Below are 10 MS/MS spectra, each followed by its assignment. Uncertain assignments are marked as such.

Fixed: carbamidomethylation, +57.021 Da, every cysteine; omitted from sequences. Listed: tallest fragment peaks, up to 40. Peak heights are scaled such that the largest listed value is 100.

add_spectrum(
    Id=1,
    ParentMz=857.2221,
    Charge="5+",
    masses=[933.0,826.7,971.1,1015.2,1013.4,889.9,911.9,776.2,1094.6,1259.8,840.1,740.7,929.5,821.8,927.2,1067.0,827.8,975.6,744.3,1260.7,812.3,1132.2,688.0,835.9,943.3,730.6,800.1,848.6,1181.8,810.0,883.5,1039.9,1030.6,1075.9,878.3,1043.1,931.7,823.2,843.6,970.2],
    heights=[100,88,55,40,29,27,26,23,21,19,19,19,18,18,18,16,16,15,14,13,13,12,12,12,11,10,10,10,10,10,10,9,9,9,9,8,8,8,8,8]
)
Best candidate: unknown
Measured neutral mass: 4281.074 Da

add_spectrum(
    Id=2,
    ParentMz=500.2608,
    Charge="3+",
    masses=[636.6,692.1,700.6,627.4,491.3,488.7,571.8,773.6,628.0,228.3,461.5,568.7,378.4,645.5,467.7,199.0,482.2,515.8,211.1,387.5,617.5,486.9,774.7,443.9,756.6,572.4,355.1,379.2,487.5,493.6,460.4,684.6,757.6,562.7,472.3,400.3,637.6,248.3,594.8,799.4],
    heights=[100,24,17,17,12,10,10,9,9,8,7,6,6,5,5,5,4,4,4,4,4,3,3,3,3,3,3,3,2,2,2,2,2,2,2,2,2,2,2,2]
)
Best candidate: unidentified
Measured neutral mass: 1497.761 Da

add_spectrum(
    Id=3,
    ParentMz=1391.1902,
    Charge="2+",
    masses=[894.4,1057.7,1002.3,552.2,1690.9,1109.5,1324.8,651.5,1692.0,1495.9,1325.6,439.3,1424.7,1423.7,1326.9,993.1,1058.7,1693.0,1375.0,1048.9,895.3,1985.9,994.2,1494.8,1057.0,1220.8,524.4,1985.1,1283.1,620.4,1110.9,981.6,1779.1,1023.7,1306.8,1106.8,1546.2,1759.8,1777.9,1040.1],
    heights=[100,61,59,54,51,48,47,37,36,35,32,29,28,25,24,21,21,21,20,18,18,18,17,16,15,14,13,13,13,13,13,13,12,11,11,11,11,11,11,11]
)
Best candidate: (-nh3)-QAQQIVQPQSPVAVSQSKPGCFDNGK
ID confidence: secure, 99%
Runners-up: none
Chemical formula: C119H189N35O40S | Explained intensity: 68% | Backbone bonds with an ion: 12 of 25 | Measured neutral mass: 2780.366 Da
Fragment assignments: y8 = 894.4; y10 = 1109.5; y12 = 1324.8; y13 = 1423.7; y14 = 1494.8; y16 = 1690.9; y17 = 1777.9; y19++ = 1002.3; b4 = 439.3; b5 = 552.2; b6 = 651.5; b19 = 1985.1; y21-H2O++ = 1106.8; y25-H2O++ = 1326.9; a5 = 524.4; b19++ or y19-H2O++ = 993.1; b17 or y17-H2O = 1759.8; y8 13C = 895.3; y12 13C = 1325.6; y13 13C = 1424.7; y16 13C = 1692.0; y17 13C = 1779.1

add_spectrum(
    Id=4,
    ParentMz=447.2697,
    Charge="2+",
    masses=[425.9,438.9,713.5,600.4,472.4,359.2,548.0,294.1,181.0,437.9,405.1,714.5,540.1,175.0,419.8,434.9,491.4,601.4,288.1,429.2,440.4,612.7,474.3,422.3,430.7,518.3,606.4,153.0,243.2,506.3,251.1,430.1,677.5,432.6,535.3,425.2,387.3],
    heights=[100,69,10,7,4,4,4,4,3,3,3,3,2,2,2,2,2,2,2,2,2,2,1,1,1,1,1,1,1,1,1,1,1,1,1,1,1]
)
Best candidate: unassigned
Measured neutral mass: 892.525 Da

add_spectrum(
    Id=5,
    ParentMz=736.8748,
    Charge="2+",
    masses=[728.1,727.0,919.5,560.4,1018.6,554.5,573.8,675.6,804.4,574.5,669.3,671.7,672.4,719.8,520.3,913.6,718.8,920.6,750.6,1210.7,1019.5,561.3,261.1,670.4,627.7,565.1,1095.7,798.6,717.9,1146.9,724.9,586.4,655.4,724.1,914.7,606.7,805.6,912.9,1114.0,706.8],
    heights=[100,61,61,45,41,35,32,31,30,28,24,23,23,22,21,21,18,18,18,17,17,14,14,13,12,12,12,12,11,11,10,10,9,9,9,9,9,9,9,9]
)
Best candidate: not identified
Measured neutral mass: 1471.735 Da

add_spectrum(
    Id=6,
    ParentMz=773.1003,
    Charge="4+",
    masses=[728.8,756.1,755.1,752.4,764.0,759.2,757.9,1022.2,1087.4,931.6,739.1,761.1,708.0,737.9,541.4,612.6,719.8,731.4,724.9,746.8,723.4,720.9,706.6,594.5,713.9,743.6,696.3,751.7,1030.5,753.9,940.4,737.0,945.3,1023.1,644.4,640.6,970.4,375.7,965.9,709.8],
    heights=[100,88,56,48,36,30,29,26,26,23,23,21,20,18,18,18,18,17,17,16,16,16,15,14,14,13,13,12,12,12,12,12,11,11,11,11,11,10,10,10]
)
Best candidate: no reliable match
Measured neutral mass: 3088.372 Da

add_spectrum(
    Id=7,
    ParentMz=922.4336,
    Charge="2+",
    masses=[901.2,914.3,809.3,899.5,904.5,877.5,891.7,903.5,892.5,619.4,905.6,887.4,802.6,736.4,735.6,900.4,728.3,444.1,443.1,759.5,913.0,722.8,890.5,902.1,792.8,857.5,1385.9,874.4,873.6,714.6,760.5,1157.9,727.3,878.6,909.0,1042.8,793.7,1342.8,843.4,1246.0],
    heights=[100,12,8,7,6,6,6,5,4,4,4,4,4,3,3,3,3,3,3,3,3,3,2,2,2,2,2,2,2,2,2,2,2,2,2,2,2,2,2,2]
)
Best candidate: no reliable match
Measured neutral mass: 1842.853 Da

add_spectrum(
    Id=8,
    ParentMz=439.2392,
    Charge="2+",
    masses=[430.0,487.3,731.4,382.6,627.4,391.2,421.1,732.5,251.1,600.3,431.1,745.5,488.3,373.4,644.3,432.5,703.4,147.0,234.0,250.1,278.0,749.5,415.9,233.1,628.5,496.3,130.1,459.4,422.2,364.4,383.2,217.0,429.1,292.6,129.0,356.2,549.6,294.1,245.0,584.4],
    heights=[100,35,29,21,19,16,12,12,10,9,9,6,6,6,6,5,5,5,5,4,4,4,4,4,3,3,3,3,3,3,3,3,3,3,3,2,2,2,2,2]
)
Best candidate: RQAMPFK
ID confidence: uncertain, 60%
Runners-up: none
Measured neutral mass: 876.464 Da
Fragment assignments: y1 = 147.0; y2 = 294.1; y3 = 391.2; b3 = 356.2; b4 = 487.3; b5 = 584.4; b6 = 731.4; y1-NH3 = 130.1; precursor-H2O++ = 430.0; b4 13C = 488.3; b6 13C = 732.5

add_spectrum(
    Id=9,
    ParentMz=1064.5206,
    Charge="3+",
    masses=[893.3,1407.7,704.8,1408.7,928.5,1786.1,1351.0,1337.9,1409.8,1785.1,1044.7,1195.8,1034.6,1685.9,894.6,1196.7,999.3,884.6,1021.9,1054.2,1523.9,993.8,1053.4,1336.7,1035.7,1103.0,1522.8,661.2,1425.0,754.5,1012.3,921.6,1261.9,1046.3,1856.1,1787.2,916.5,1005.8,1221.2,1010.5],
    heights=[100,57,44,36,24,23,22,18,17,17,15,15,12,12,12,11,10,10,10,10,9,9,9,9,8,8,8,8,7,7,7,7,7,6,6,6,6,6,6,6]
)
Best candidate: none found
Measured neutral mass: 3190.540 Da

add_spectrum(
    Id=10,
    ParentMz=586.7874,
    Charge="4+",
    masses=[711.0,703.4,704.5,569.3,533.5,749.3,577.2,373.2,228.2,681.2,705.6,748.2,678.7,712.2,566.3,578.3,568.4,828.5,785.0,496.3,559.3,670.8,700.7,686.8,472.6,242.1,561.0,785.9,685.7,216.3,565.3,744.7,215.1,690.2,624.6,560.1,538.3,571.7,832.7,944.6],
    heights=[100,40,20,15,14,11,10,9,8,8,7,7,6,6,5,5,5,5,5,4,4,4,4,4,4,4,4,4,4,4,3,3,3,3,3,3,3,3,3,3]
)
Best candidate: ITM(ox)TIRDRPFERTVT(ph)M(ox)HK
ID confidence: uncertain, 45%
Runners-up: ITM(ox)TIRDRPFERT(ph)VTM(ox)HK, uncertain, 45%
Measured neutral mass: 2343.120 Da
Fragment assignments (best match): y3++ = 216.3; y11++ = 749.3; b2 = 215.1; b10++ = 624.6; y16+++ or y5 = 711.0

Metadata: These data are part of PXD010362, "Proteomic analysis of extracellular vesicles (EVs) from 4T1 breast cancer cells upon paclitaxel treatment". The specimen is from Mus musculus. Which instrument? LTQ Orbitrap Elite. Low-resolution MS/MS; allow 0.5 m/z on fragment masses.